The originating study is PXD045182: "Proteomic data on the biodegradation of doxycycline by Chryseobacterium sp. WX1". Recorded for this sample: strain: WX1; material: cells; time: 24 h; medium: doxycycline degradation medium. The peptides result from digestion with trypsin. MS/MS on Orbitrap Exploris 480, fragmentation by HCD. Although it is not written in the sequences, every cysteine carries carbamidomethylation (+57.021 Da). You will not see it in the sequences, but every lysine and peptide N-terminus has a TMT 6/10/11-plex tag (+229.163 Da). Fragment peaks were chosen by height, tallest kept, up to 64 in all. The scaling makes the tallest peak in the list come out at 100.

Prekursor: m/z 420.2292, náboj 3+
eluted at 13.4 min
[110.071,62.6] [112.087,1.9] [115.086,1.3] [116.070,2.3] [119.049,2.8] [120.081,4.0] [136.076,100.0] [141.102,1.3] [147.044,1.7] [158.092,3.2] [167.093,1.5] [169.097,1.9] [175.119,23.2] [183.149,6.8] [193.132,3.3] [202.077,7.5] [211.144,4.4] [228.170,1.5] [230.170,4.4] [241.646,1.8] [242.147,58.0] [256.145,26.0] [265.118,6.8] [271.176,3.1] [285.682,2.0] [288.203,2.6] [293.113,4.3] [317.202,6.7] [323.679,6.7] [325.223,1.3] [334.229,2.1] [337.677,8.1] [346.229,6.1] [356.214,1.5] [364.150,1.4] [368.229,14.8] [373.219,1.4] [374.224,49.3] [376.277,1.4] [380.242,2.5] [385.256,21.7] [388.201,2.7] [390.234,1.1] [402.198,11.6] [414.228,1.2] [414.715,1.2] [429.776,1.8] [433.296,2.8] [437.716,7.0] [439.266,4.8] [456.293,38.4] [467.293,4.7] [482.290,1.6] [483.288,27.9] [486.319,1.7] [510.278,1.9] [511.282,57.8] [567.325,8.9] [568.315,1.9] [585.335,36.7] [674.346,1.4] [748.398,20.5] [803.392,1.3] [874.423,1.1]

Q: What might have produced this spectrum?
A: SGHYEAPIR (prob. 99%)

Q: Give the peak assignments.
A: 175.119 [y1 +R] | 288.203 [y2 +I] | 385.256 [y3 +P] | 193.132 [y3++] | 456.293 [y4 +A] | 585.335 [y5 +E] | 748.398 [y6 +Y] | 317.202 [b1 +S] | 374.224 [b2 +G] | 511.282 [b3 +H] | 256.145 [b3++] | 674.346 [b4 +Y] | 337.677 [b4++] | 803.392 [b5 +E] | 402.198 [b5++] | 874.423 [b6 +A] | 437.716 [b6++] | 158.092 [y1-NH3] | 271.176 [y2-NH3] | 368.229 [y3-NH3] | 439.266 [y4-NH3] | 567.325 [y5-H2O] | 356.214 [b2-H2O] | 346.229 [a2] | 483.288 [a3] | 414.228 [prec-H2O+++] | 141.102 [AP-CO internal] | 169.097 [AP internal] | 183.149 [PI-CO internal] | 211.144 [PI internal] | 265.118 [YE-CO internal] | 293.113 [YE internal] | 364.150 [YEA internal] | 110.071 [imm H] | 112.087 [imm R-NH3] | 136.076 [imm Y] | 230.170 [cleaved tag]

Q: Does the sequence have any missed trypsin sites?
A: None were missed.

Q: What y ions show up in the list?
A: y1, y2, y3, y4, y5 and y6.

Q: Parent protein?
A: Hydrogenase (EG352_15725, A0A1Z3W6N2, Chryseobacterium indologenes), residues 2 to 10; it is shared, with other genes numbering 3.